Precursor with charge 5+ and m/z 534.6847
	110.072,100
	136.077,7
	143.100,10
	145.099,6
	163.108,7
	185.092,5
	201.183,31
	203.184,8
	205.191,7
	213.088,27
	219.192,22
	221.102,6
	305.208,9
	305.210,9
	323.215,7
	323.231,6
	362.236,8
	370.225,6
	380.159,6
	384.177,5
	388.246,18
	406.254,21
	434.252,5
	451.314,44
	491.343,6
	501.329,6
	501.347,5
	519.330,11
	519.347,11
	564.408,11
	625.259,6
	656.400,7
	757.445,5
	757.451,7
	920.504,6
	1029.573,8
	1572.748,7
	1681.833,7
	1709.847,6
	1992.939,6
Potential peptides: {"[iTRAQ8plex]-TIHTYHSEGAGGGHAPDIIK[iTRAQ8plex]": 0.99}
Elemental formula: C104[13C]14H185N33[15N]2O35; Precursor error: -11.7 ppm; Explained intensity: 64%; Cleavages seen: 10 of 19; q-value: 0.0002; Neutral mass: 2668.387 Da; Order not fixed by the main ion series: H6-G13, A15-D17
What each peak is: 110.072 H immonium, 136.077 Y immonium, 185.092 int(PD-CO), 213.088 int(PD), 305.210 whole tag, 370.225 b4-H2O++, 388.246 y4-NH3++, 406.254 b1+, 451.314 y1+, 491.343 a2+, 501.329 b2-H2O+, 519.347 b2+, 564.408 y2+, 656.400 b3+, 757.451 b4+, 920.504 b5+, 1572.748 b13+, 1681.833 a14+, 1709.847 b14+, 1992.939 b17+

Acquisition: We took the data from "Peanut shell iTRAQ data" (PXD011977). Origin (species): Arachis hypogaea. Conditions of this sample: run type: fraction series; material: shell; extract: high-pH reversed-phase peptide fraction; itraq channels: mixed treatment conditions. The protein sample was treated with trypsin for digestion. Recorded on TripleTOF 5600.